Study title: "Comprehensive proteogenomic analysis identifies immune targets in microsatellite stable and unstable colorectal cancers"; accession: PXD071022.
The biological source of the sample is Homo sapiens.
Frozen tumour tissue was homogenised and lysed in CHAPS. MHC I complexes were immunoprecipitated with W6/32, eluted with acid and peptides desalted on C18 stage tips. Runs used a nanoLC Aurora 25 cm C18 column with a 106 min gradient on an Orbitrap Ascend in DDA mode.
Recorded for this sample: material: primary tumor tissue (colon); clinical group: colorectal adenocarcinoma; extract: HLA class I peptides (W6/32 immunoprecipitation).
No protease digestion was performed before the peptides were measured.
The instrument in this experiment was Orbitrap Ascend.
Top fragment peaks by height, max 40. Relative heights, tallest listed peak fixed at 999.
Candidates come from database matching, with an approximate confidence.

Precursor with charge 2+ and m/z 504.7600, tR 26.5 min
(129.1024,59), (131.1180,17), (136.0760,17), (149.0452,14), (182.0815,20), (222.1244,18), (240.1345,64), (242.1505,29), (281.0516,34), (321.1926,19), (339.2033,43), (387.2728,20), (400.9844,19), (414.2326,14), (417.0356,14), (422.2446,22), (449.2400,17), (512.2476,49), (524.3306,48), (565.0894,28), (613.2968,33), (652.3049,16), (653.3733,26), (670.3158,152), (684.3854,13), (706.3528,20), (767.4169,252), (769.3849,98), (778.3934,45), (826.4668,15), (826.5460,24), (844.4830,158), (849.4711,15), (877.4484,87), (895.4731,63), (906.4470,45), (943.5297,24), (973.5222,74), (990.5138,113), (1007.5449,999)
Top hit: (pyro)-QKVGTSSRY (0.99)
Modified residues: cyclisation to pyroglutamate on the N-terminus | Error: +1.8 ppm | Backbone bonds with an ion: 6 of 8 | Protein: E3 ubiquitin-protein ligase makorin-1 (MKRN1, Q9UHC7) | Organism: Homo sapiens | Precursor neutral mass: 1007.505 Da | Order not fixed by the main ion series: S6-R8
Assignments:
(129.1024,59) <?>, (131.1180,17) <?>, (136.0760,17) <immonium Y>, (149.0452,14) <?>, (182.0815,20) <y1>, (222.1244,18) <b2-H2O>, (240.1345,64) <b2>, (242.1505,29) <?>, (281.0516,34) <?>, (321.1926,19) <b3-H2O>, (339.2033,43) <b3>, (387.2728,20) <?>, (400.9844,19) <?>, (414.2326,14) <?>, (417.0356,14) <?>, (422.2446,22) <?>, (449.2400,17) <y8 2+>, (512.2476,49) <y4>, (524.3306,48) <?>, (565.0894,28) <?>, (613.2968,33) <y5>, (652.3049,16) <y6-H2O>, (653.3733,26) <?>, (670.3158,152) <y6>, (684.3854,13) <?>, (706.3528,20) <?>, (767.4169,252) <?>, (769.3849,98) <y7>, (778.3934,45) <?>, (826.4668,15) <?>, (826.5460,24) <?>, (844.4830,158) <?>, (849.4711,15) <?>, (877.4484,87) <?>, (895.4731,63) <?>, (906.4470,45) <?>, (943.5297,24) <?>, (973.5222,74) <?>, (990.5138,113) <?>, (1007.5449,999) <?>
Another precursor seems to contribute: LQNEHRVL (2+), giving 242.15 = b2, 387.27 = y3, 524.33 = y4, 653.37 = y5, 767.42 = y6, 778.39 = b6, 895.47 = y7